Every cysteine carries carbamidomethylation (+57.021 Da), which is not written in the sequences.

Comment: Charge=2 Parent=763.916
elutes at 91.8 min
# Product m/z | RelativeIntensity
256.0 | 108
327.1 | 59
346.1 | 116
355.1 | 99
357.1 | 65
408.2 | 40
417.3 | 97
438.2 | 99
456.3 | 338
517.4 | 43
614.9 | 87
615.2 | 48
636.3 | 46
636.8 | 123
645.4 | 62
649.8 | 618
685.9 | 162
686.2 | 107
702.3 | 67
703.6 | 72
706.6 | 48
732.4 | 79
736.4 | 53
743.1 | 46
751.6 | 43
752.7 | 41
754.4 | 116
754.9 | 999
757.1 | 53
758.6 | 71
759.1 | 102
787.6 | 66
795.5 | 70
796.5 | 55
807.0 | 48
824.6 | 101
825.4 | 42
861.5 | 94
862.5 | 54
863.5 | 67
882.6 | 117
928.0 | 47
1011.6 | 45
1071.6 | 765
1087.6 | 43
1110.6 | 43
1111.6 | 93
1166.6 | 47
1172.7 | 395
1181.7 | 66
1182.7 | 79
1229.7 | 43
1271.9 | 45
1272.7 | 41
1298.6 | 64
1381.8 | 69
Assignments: 256.0 b_3, 327.1 a_4, 346.1 y_3, 355.1 b_4, 417.3 y_4, 438.2 b_5-H2O, 456.3 b_5, 636.8 y_12++, 645.4 y_6, 685.9 y_13++, 732.4 y_7, 754.9 precursor-H2O++, 795.5 b_8, 861.5 y_8, 862.5 y_8 13C, 882.6 b_9, 1011.6 b_10, 1071.6 y_10, 1110.6 b_11, 1172.7 y_11, 1181.7 b_12, 1271.9 y_12, 1272.7 y_12 13C
Candidate: GVVVTPLESEVAAQK
Assignment confidence: 0.99
Explained intensity: 61%
Cleavages seen: 10 of 14
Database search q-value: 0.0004
Protein match: Uncharacterized protein (dsmv_0769, S7UPU0)
Location: 59-73
Protein's organism: Desulfococcus multivorans
Neutral mass: 1525.817 Da
Residues the ladder does not order: G1-V2, P6-L7, A13-K15

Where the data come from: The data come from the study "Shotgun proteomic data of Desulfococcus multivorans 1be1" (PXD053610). Sample: Desulfococcus multivorans DSM 2059. Proteogenomic study of how Desulfobacteraceae sulfate-reducing bacteria achieve nutritional versatility. Desulfococcus multivorans 1be1 was grown on many single substrates (17 conditions), and whole-cell soluble proteomes from three biological replicates per substrate were profiled by shotgun LC-MS/MS to find substrate-specific and constitutive proteins. Conditions of this sample: strain: 1be1 (DSM 2059); material: cells; extract: whole-cell lysate, tryptic digest (soluble proteins, shotgun). Enzyme: trypsin. MS/MS acquired on Bruker Daltonics amaZon series. Low-resolution MS/MS; allow 0.5 m/z on fragment masses.